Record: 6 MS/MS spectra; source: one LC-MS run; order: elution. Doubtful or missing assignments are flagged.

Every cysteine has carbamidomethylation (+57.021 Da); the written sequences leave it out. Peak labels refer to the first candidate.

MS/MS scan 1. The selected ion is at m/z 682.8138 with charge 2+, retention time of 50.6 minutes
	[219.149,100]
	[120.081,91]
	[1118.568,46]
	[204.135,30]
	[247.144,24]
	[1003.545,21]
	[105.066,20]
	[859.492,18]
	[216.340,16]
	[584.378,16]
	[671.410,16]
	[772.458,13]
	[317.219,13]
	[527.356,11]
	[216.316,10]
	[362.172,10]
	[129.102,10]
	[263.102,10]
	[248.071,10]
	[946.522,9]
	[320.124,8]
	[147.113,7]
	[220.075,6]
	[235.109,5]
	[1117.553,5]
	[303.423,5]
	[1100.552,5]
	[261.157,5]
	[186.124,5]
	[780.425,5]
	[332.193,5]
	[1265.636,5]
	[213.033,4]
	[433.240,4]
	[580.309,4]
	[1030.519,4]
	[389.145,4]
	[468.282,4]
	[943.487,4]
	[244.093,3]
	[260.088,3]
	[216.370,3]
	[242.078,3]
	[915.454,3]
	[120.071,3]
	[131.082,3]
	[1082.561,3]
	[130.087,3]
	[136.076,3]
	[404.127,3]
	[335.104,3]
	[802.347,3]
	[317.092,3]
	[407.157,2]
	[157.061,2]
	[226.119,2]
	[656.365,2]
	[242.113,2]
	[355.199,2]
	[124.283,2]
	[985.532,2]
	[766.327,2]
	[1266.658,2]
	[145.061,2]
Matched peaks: 120.081 is imm(F) | 129.102 is y1-H2O | 130.087 is y1-NH3 | 136.076 is imm(Y) | 147.113 is y1 | 220.075 is a2 | 248.071 is b2 | 261.157 is y2 | 317.092 is b3-H2O | 332.193 is y3 | 335.104 is b3 | 404.127 is b4-H2O | 433.240 is y4 | 580.309 is y5 | 780.425 is y7 | 943.487 is y8 | 1030.519 is y9 | 1117.553 is y10
Leading candidate: SCSSYSLFTANK
Confidence: 0.99
Bonds covered: 9 of 11
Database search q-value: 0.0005
Taxon: Mus musculus
Measured neutral mass: 1363.613 Da

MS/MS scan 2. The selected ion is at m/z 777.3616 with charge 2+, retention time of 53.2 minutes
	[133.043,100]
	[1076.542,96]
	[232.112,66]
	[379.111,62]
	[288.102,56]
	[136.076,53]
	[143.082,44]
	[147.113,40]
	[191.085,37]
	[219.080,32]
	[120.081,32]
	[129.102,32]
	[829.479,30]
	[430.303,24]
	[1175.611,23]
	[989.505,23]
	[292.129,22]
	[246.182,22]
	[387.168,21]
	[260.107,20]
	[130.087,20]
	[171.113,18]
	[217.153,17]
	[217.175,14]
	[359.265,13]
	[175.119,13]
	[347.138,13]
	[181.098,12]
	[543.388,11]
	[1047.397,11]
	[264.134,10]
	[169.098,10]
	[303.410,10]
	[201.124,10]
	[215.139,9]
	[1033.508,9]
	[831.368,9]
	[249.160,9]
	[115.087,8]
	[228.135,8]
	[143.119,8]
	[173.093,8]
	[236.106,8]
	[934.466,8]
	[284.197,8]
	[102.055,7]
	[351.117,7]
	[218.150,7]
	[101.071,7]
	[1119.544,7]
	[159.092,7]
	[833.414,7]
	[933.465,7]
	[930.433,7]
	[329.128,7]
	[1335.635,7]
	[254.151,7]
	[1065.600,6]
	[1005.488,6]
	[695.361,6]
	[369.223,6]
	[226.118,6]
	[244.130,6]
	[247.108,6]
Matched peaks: 129.102 is y1-H2O | 130.087 is y1-NH3 | 133.043 is imm(C(cam)) | 147.113 is y1 | 191.085 is a2 | 219.080 is b2 | 246.182 is y2 | 284.197 is internal ALV | 329.128 is internal CVS-H2O | 347.138 is internal CVS | 351.117 is a3 | 359.265 is y3 | 379.111 is b3 | 430.303 is y4 | 543.388 is y5 | 829.479 is y8 | 989.505 is y9 | 1076.542 is y10 | 1175.611 is y11 | 1335.635 is y12
Leading candidate: SMCVSCGNDIALVK
Confidence: 0.99
Bonds covered: 10 of 13
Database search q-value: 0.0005
Taxon: Mus musculus
Measured neutral mass: 1552.709 Da

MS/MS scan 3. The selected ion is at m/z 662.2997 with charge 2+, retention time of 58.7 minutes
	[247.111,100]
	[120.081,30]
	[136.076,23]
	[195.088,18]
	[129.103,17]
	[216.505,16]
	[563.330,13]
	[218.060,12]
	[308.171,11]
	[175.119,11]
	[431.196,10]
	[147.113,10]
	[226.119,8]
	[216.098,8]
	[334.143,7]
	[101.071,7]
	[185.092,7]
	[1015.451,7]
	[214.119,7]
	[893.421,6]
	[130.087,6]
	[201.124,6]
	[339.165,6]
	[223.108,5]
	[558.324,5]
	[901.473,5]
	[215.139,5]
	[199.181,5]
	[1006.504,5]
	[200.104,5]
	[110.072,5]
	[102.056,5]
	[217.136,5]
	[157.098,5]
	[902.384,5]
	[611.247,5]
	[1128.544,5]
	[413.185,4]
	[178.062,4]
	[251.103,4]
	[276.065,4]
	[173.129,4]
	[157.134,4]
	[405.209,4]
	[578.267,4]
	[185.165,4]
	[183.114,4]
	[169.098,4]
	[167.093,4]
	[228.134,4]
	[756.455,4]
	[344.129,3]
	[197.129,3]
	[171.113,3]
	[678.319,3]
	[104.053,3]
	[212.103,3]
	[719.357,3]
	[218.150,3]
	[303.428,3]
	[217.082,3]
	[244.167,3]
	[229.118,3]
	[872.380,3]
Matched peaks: 104.053 is imm(M) | 120.081 is imm(F) | 214.119 is b2 | 247.111 is y2 | 334.143 is y3 | 413.185 is y4-H2O | 431.196 is y4 | 578.267 is y5
Leading candidate: VNTDTNTFPSPM
Confidence: 0.85
Bonds covered: 5 of 11
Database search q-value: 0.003
Measured neutral mass: 1322.585 Da

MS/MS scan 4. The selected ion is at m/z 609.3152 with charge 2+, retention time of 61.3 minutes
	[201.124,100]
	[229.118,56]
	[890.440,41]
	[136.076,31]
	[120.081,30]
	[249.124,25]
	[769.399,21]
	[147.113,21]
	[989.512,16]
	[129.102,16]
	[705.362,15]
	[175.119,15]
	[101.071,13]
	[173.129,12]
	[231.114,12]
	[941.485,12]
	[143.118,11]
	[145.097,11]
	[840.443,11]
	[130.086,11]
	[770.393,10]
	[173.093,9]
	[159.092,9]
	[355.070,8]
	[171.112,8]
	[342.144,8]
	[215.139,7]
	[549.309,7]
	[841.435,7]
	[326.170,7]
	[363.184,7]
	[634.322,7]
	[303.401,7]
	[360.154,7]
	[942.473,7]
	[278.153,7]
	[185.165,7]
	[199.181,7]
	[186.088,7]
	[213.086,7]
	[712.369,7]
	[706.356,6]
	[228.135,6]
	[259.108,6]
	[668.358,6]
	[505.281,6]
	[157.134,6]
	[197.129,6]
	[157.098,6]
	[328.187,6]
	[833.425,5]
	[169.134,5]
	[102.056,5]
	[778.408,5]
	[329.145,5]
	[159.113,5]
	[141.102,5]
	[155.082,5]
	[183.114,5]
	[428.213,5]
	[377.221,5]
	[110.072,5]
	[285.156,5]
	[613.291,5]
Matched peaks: 101.071 is a1 | 120.081 is imm(F) | 136.076 is imm(Y) | 175.119 is y1 | 259.108 is b2-NH3 | 360.154 is b3-NH3 | 549.309 is y4 | 712.369 is y5 | 769.399 is y6 | 840.443 is y7 | 941.485 is y8
Leading candidate: QFTAGYVQFR with an M+1 precursor
Confidence: 0.90
Bonds covered: 6 of 9
Taxon: Mus musculus
Measured neutral mass: 1216.616 Da (M+1 peak)

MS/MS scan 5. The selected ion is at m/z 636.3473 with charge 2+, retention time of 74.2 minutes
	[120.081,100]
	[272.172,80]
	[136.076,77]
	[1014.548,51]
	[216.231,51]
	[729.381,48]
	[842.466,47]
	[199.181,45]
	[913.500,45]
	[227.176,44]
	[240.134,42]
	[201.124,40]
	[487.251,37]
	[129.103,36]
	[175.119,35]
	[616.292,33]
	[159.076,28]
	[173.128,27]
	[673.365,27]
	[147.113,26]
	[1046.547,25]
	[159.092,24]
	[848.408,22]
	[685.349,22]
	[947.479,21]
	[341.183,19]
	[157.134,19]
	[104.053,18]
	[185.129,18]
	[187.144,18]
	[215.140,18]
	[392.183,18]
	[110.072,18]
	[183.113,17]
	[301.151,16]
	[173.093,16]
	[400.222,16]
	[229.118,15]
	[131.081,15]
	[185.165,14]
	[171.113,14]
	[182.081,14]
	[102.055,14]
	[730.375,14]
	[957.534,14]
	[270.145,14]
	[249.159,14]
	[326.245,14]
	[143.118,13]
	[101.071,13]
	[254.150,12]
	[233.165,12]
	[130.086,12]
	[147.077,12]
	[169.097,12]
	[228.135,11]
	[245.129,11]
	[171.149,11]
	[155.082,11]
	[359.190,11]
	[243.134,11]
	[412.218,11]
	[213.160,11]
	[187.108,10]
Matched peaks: 102.055 is imm(E) | 129.103 is y1-H2O | 130.086 is y1-NH3 | 131.081 is a2 | 147.113 is y1 | 159.076 is b2 | 187.108 is y2-NH3 | 240.134 is b3-H2O | 301.151 is y3 | 341.183 is b4-H2O | 359.190 is b4 | 400.222 is y4 | 412.218 is b5-H2O | 487.251 is y5 | 616.292 is y6 | 729.381 is y7 | 842.466 is y8 | 913.500 is y9 | 1014.548 is y10
Leading candidate: ASVTALIESVN(-nh3)GK
Confidence: 0.40
Measured neutral mass: 1270.680 Da

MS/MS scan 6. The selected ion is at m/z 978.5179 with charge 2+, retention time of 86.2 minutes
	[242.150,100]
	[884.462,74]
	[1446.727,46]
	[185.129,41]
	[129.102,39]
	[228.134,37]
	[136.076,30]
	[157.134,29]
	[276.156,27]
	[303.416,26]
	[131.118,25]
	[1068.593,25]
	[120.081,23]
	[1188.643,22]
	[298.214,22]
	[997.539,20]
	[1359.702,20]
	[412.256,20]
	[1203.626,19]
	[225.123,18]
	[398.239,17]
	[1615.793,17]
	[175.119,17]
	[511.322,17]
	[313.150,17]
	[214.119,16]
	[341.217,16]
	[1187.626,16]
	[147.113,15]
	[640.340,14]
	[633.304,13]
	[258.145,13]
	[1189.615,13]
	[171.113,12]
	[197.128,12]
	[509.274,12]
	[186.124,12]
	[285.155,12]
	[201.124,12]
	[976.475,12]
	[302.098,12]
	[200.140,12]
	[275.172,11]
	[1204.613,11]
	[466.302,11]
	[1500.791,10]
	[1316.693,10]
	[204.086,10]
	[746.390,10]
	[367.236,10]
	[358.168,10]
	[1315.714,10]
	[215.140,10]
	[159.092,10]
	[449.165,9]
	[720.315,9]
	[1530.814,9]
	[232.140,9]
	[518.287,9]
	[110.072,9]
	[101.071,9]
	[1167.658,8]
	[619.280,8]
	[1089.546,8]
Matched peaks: 101.071 is imm(Q) | 110.072 is imm(H) | 120.081 is imm(F) | 129.102 is y1-H2O | 147.113 is y1 | 225.123 is b2-NH3 | 242.150 is b2 | 258.145 is y2-NH3 | 275.172 is y2 | 302.098 is internal N(deam)GE | 341.217 is b3 | 449.165 is internal N(deam)GEF | 640.340 is y5 | 884.462 is y7 | 997.539 is y8 | 1068.593 is y9 | 1167.658 is y10 | 1316.693 is b12 | 1500.791 is y13 | 1615.793 is y14
Leading candidate: LQVN(deam)GEFVALPFHLDQK
Confidence: 0.95
Bonds covered: 10 of 16
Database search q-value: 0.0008
Taxon: Mus musculus
Measured neutral mass: 1955.021 Da

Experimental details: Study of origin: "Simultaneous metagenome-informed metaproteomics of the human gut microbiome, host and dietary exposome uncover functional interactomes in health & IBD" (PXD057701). Species in the dataset: Homo sapiens and Mus musculus. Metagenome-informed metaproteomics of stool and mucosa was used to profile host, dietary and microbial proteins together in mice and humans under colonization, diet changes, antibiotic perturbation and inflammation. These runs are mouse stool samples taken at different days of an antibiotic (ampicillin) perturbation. The digestion used trypsin. For these spectra the fragmentation method was HCD.